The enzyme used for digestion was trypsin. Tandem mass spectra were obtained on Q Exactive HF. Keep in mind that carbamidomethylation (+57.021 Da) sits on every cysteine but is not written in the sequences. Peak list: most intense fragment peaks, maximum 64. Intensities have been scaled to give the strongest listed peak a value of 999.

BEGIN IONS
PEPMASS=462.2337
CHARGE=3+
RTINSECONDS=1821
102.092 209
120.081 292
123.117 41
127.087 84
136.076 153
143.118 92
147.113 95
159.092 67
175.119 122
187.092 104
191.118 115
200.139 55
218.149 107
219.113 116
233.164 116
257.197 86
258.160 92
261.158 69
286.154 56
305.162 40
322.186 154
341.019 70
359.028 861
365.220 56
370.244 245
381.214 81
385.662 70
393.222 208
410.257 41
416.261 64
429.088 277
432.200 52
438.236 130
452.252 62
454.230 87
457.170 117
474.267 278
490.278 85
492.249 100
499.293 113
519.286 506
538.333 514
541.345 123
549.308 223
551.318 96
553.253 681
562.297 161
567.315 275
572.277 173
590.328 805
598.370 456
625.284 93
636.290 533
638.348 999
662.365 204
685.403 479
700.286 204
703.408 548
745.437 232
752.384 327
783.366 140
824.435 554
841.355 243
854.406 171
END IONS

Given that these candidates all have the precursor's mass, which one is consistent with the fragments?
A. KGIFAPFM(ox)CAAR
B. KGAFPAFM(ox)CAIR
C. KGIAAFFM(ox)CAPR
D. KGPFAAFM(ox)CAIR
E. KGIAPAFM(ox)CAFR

E. Matched b and y ions by option: 2 for A, 1 for B, 2 for C, 1 for D and 8 for E.

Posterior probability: 99%
Labelled peaks: imm F (120.081), y(1) (175.119), b(6)-NH3 2+ (261.158), y(2)-NH3 (305.162), y(2) (322.186), b(4) (370.244), y(3) (393.222), b(6) (538.333), y(4) (553.253), y(5)-CH4SO (636.290), b(7) (685.403), y(5) (700.286)
Probable second peptide in the scan: VWSLGYAK/2 at m/z 462.25, with y(1) (147.113), y(2) (218.149), b(2) (286.154), y(3) (381.214), y(4) (438.236), y(5) (551.318), y(6) (638.348)